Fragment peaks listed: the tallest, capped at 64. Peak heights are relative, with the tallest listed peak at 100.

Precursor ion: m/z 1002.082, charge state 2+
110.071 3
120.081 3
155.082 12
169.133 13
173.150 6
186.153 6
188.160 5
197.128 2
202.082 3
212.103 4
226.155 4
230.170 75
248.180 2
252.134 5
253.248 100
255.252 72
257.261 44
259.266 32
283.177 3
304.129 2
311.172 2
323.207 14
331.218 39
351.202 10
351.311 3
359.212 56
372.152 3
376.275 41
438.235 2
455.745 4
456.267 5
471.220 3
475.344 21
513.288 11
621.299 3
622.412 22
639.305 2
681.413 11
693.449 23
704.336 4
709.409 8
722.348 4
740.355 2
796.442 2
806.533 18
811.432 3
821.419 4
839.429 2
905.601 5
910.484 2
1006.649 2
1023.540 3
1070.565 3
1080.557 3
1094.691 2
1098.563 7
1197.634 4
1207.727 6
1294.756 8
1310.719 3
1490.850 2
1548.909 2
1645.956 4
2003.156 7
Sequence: (+229.16)-EPGPVSGGSTVIAFVK(+229.16), almost certain, 99%
Calculated mass: 2002.1505 Da | Bonds covered: 13 of 15 | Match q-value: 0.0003 | Protein match: Lactoylglutathione lyase (KIW84_014886, A0A9D5BP87) | Position in protein: 118-133 | Taxon: Pisum sativum | Order not fixed by the main ion series: P4-V5
Assignments:
* 376.275 = y1
* 475.344 = y2
* 622.412 = y3
* 693.449 = y4
* 806.533 = y5
* 905.601 = y6
* 1006.649 = y7
* 1207.727 = y10
* 1294.756 = y11
* 359.212 = b1
* 456.267 = b2
* 513.288 = b3
* 709.409 = b5
* 796.442 = b6
* 910.484 = b8
* 1098.563 = b10
* 1197.634 = b11
* 1310.719 = b12
* 1080.557 = b10-H2O
* 331.218 = a1
* 681.413 = a5
* 1070.565 = a10
* 2003.156 = prec
* 202.082 = SGG internal
* 252.134 = PGP internal
* 351.202 = PGPV internal
* 438.235 = PGPVS internal
* 120.081 = imm(F)
* 230.170 = intact tag

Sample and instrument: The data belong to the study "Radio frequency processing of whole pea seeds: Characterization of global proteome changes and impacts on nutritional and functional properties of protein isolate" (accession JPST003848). The sample originates from Lathyrus oleraceus subsp. oleraceus. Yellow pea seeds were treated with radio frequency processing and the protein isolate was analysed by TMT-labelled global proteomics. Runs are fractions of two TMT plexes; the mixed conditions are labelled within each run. Conditions of this sample: material: seed protein isolate. The protein sample was treated with trypsin for digestion. The instrument in this experiment was Q Exactive.